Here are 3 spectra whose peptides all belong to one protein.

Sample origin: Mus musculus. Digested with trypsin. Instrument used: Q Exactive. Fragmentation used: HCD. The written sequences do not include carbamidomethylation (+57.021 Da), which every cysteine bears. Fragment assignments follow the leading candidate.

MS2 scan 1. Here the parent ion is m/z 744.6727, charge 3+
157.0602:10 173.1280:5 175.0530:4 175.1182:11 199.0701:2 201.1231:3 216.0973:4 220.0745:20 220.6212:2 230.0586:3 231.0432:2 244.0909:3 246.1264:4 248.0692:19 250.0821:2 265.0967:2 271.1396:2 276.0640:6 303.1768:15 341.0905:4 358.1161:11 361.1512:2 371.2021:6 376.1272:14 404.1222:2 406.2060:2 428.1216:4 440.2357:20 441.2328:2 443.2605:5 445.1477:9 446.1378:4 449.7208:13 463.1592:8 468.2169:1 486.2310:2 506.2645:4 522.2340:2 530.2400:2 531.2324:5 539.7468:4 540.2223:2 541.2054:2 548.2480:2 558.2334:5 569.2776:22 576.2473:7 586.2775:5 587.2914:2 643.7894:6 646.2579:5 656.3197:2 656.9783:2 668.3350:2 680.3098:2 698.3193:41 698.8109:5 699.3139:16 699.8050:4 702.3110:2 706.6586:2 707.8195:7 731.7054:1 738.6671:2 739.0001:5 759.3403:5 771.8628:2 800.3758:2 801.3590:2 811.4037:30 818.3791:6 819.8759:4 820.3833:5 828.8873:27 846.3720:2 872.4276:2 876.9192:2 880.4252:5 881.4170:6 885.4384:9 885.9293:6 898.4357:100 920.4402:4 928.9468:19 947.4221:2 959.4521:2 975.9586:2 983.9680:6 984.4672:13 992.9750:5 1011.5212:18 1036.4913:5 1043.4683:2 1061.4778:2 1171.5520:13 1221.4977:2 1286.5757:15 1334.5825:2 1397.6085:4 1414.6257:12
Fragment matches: [(175.1182, "y1 +R"), (303.1768, "y2 +Q"), (440.2357, "y3 +H"), (220.6212, "y3++"), (569.2776, "y4 +E"), (698.3193, "y5 +E"), (811.4037, "y6 +L"), (406.2060, "y6++"), (898.4357, "y7 +S"), (449.7208, "y7++"), (1011.5212, "y8 +I"), (506.2645, "y8++"), (1171.5520, "y9 +C"), (586.2775, "y9++"), (1286.5757, "y10 +D"), (643.7894, "y10++"), (1414.6257, "y11 +Q"), (707.8195, "y11++"), (828.8873, "y12++ +K[GG]"), (885.4384, "y13++ +L"), (928.9468, "y14++ +S"), (992.9750, "y15++ +Q"), (1036.4913, "y16++ +S"), (248.0692, "b2 +CS"), (376.1272, "b3 +Q"), (463.1592, "b4 +S"), (576.2473, "b5 +L"), (818.3791, "b6 +K[GG]"), (531.2324, "b8++ +QD"), (1221.4977, "b9 +C"), (1334.5825, "b10 +I"), (680.3098, "y5-H2O"), (880.4252, "y7-H2O"), (881.4170, "y7-NH3"), (1397.6085, "y11-NH3"), (698.8109, "y11-H2O++"), (699.3139, "y11-NH3++"), (819.8759, "y12-H2O++"), (820.3833, "y12-NH3++"), (876.9192, "y13-NH3++"), (920.4402, "y14-NH3++"), (983.9680, "y15-H2O++"), (984.4672, "y15-NH3++"), (230.0586, "b2-H2O"), (358.1161, "b3-H2O"), (445.1477, "b4-H2O"), (558.2334, "b5-H2O"), (800.3758, "b6-H2O"), (801.3590, "b6-NH3"), (522.2340, "b8-H2O++"), (759.3403, "b12-NH3++"), (220.0745, "a2"), (548.2480, "a5"), (738.6671, "p-H2O+++"), (739.0001, "p-NH3+++"), (173.1280, "int(SL-CO)"), (201.1231, "int(SL)"), (216.0973, "int(SQ)"), (244.0909, "int(QD)"), (276.0640, "int(DC)"), (361.1512, "int(CIS)"), (371.2021, "int(K[GG]Q)"), (404.1222, "int(QDC)"), (443.2605, "int(SLK[GG])"), (486.2310, "int(K[GG]QD)"), (646.2579, "int(K[GG]QDC)")]
Proposed sequence: CSQSLK[GG]QDCISLEEHQR 99%

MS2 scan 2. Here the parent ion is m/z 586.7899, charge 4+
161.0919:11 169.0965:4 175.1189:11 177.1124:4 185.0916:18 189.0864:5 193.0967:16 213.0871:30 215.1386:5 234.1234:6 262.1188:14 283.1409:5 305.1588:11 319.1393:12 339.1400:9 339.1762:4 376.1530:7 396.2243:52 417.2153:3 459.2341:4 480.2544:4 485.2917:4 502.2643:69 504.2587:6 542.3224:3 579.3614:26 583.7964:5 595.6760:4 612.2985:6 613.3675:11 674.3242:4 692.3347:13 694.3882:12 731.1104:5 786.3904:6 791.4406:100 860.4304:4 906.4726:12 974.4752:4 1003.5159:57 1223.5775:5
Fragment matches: [(175.1189, "y1 +R"), (579.3614, "y4 +YLK"), (694.3882, "y5 +D"), (791.4406, "y6 +P"), (396.2243, "y6++"), (906.4726, "y7 +D"), (1003.5159, "y8 +P"), (502.2643, "y8++"), (583.7964, "y9++ +Y"), (189.0864, "b2 +TS"), (692.3347, "b6"), (860.4304, "b8 +PA"), (974.4752, "b9 +N"), (674.3242, "b6-H2O"), (161.0919, "a2"), (169.0965, "int(PA)"), (185.0916, "int(PD-CO)"), (213.0871, "int(PD)"), (234.1234, "int(NF-CO)"), (262.1188, "int(NF)"), (283.1409, "int(PAN)"), (319.1393, "int(NFG)"), (376.1530, "int(YPD)"), (504.2587, "int(K[GG]FGG)")]
Proposed sequence: TSK[GG]FGGPANFGYPDPDYLKR 99%

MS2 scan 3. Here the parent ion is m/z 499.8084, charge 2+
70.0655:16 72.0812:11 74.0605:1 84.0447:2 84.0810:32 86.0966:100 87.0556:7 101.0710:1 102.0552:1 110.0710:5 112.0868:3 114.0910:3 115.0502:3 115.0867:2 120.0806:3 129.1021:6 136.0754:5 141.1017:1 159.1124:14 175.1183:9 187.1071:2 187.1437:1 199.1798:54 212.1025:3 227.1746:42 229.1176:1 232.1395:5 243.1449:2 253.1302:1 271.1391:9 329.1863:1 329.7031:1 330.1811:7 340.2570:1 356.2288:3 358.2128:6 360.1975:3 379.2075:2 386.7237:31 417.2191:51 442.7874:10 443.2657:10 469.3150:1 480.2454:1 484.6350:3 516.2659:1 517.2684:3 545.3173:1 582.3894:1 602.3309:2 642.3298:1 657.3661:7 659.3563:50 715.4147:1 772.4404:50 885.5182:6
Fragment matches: [(175.1183, "y1 +R"), (232.1395, "y2 +G"), (360.1975, "y3 +Q"), (417.2191, "y4 +G"), (659.3563, "y5 +K[GG]"), (330.1811, "y5++"), (772.4404, "y6 +I"), (386.7237, "y6++"), (885.5182, "y7 +L"), (443.2657, "y7++"), (227.1746, "b2 +LL"), (340.2570, "b3 +I"), (582.3894, "b4 +K[GG]"), (642.3298, "y5-NH3"), (199.1798, "a2"), (356.2288, "int(IK[GG])"), (469.3150, "int(LIK[GG])"), (84.0447, "immonium Q-NH3"), (86.0966, "immonium L/I"), (101.0710, "immonium Q"), (112.0868, "immonium R-NH3")]
Proposed sequence: LLIK[GG]GQGR 99%

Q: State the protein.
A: E3 ubiquitin-protein ligase DTX3L (Dtx3l, Q3UIR3).

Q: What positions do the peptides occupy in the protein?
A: CSQSLKQDCISLEEHQR (306-322), LLIKGQGR (337-344), TSKFGGPANFGYPDPDYLKR (718-737).

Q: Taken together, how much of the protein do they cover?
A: The peptides cover 45 of the 748 residues, i.e. 6%.